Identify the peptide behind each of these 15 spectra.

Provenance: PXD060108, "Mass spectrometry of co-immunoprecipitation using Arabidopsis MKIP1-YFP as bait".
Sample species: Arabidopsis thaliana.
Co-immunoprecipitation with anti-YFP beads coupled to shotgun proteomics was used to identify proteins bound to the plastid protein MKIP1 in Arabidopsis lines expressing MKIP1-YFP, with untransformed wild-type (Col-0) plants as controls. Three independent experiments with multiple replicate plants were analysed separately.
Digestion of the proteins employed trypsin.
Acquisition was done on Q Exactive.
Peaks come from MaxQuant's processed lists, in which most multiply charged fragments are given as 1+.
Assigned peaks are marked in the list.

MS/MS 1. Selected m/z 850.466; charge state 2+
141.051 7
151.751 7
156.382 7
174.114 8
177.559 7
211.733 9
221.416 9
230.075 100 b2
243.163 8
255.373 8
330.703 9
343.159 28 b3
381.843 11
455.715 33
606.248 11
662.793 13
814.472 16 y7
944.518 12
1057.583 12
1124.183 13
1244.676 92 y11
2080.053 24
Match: DNLLSTLEGIEILNR
Confidence in the match: 0.90
Close rivals: n/a

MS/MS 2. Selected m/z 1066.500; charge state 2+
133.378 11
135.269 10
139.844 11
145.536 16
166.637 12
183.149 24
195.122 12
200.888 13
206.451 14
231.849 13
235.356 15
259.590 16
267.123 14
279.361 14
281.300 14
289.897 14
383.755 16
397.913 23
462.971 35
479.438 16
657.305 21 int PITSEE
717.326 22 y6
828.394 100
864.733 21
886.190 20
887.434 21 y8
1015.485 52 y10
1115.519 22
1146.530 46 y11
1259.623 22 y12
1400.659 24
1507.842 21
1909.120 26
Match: TDPITSEEIMGAAVDNNQAR
Confidence in the match: 0.90
Close rivals: n/a

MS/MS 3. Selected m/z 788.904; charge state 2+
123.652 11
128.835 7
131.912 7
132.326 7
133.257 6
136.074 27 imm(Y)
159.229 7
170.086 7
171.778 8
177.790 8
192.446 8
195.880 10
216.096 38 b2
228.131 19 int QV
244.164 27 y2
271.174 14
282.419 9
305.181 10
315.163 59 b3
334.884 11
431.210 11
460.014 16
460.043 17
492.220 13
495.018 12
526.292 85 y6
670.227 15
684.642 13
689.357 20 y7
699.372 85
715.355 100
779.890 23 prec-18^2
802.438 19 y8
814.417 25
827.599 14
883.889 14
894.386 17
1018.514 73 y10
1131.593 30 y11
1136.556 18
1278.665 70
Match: SQVMLSEIYPGGAPK
Confidence in the match: 0.99
Close rivals: n/a

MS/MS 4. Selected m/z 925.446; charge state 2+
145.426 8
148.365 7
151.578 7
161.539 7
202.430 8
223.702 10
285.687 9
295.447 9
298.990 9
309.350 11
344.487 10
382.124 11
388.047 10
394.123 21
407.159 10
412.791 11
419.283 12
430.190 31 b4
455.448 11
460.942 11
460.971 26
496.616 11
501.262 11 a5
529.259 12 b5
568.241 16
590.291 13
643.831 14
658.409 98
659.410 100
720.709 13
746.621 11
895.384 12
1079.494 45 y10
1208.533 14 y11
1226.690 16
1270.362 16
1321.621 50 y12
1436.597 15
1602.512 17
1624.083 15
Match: VSENVLEGGDNIEFAEK
Confidence in the match: 0.90
Close rivals: n/a

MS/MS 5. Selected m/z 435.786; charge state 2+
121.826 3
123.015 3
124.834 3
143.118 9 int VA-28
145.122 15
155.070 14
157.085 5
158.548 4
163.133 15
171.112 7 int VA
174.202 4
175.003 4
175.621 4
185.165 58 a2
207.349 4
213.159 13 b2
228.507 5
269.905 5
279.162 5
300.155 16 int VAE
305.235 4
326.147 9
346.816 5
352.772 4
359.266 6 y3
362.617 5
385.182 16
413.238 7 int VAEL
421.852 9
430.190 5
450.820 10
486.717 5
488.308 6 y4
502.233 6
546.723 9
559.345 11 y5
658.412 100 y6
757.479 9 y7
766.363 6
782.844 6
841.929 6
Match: LVVAELVK
Confidence in the match: 0.99
Close rivals: n/a

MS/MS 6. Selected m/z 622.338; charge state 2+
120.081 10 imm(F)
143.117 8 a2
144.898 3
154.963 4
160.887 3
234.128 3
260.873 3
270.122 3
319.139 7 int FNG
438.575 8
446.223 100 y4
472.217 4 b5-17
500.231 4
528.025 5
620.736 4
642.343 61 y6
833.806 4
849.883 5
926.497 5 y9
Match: GIFNGLPVPSDK
Confidence in the match: 0.90
Close rivals: n/a

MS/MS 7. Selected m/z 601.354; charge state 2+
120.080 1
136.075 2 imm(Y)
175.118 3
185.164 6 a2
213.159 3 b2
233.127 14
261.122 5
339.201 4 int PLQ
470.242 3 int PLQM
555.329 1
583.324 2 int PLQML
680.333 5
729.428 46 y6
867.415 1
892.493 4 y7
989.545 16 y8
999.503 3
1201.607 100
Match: IVPYPLQMLK
Confidence in the match: 0.90
Close rivals: n/a

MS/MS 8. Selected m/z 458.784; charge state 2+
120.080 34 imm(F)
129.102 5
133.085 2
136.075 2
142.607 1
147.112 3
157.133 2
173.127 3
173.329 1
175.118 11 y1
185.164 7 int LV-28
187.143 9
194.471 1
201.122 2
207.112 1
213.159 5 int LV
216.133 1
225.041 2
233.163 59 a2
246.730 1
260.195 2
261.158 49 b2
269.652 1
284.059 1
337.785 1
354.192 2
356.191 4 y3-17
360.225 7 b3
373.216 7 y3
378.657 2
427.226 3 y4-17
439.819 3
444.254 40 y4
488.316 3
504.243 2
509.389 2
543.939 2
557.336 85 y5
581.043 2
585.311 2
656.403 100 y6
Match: FLVLAPTR
Confidence in the match: 0.99
Close rivals: n/a

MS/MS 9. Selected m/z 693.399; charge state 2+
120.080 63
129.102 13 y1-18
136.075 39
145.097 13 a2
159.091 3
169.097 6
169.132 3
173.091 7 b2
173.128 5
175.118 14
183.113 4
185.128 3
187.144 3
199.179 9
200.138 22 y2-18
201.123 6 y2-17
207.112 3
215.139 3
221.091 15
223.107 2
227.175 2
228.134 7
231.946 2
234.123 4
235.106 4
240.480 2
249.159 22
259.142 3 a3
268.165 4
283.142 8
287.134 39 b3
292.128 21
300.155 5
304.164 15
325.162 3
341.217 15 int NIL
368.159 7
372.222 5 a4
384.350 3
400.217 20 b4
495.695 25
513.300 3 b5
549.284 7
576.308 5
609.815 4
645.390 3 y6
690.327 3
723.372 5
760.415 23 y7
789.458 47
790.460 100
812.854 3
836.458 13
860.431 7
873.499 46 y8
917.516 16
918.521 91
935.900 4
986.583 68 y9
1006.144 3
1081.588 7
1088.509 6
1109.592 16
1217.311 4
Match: TANILLDVNLTAK
Confidence in the match: 0.90
Close rivals: n/a

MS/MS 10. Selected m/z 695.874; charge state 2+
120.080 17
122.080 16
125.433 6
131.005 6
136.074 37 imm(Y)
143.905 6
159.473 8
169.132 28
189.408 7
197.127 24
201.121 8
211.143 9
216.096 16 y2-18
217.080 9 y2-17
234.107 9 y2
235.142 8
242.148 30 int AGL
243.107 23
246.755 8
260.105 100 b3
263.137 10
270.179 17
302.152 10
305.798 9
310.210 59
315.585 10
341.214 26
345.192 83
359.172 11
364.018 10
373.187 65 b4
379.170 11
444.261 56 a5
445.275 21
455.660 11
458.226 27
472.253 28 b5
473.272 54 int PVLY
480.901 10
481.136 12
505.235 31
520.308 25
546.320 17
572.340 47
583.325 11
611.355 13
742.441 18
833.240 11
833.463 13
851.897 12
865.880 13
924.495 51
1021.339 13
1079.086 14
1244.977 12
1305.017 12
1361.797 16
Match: MAGLVPVLYVNQS
Confidence in the match: 0.90
Close rivals: n/a

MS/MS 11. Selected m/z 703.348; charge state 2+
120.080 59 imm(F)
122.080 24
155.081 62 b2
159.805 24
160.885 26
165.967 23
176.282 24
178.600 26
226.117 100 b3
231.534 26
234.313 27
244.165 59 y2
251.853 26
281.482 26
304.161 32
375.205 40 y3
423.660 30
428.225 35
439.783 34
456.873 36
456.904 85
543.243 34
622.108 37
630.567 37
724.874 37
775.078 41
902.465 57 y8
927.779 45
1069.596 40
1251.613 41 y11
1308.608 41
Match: GPAFMDVLAEMPK
Confidence in the match: 0.90
Close rivals: n/a

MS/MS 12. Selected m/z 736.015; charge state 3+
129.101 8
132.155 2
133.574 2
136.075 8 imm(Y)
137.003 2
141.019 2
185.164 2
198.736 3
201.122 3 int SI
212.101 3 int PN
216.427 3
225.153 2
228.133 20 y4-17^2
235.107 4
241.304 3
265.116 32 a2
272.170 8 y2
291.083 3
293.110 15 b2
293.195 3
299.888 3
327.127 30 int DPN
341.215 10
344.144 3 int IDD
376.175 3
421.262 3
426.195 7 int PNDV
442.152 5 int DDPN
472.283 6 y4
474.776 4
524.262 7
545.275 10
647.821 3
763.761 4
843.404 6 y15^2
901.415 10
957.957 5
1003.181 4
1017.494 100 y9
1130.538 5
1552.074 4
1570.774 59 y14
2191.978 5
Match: EYIDDPNDVKPEGFDSIPR
Confidence in the match: 0.90
Close rivals: n/a

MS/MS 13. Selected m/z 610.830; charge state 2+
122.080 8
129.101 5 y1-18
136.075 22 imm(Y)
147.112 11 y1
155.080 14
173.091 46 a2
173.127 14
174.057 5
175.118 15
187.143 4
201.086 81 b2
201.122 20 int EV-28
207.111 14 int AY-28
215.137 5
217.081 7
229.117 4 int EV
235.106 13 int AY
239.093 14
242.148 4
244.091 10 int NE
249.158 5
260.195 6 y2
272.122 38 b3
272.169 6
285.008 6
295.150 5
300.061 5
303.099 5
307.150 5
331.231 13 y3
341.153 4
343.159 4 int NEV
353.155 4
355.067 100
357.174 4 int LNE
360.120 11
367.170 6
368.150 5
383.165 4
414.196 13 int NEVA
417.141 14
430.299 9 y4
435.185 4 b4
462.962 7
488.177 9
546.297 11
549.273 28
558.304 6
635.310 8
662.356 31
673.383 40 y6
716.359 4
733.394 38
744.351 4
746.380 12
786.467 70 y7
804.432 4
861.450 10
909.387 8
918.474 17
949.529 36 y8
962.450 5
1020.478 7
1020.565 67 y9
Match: AEAYLNEVALK
Confidence in the match: 0.99
Close rivals: n/a

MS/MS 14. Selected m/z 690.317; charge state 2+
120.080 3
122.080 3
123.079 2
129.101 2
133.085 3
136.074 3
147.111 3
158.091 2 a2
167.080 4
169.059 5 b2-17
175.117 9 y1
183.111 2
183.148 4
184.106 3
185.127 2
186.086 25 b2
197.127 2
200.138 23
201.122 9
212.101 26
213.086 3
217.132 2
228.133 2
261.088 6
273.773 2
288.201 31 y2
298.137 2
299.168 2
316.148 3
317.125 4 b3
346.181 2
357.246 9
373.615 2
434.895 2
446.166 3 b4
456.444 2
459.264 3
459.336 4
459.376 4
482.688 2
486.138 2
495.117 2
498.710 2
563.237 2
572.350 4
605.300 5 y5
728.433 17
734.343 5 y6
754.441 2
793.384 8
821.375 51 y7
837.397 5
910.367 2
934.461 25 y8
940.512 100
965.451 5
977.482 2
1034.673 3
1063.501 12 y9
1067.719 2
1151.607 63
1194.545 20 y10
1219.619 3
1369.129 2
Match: GQMEISEAMDIR
Confidence in the match: 0.99
Close rivals: n/a

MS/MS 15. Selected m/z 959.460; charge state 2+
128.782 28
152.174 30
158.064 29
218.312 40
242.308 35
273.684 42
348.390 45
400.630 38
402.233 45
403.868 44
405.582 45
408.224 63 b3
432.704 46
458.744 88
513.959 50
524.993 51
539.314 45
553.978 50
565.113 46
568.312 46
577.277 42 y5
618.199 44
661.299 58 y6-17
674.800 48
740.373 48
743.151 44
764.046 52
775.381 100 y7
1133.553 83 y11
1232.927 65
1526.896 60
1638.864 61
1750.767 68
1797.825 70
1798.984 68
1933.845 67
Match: FFLM[Oxidation]TESISAPTTEAEK
Confidence in the match: 0.90
Close rivals: n/a